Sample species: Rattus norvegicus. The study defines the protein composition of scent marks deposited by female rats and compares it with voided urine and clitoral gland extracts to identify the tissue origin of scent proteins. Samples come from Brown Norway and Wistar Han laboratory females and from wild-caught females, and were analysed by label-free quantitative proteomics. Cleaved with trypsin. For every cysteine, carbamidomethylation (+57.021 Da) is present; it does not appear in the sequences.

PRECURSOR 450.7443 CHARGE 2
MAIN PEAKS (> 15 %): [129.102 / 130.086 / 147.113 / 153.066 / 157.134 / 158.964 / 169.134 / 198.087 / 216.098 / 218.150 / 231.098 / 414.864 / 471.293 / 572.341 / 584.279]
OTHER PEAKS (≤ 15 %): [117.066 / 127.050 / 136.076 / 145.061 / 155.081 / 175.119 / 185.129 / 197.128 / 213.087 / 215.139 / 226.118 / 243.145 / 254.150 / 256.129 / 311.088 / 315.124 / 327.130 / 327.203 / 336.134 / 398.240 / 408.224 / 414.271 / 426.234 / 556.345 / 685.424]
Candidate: KNVTLNPD (70%)
Peak assignments:
231.098: y2
426.234: b4-NH3
213.087: y2-H2O
556.345: b5
327.130: y3-H2O
226.118: b2-NH3
243.145: b2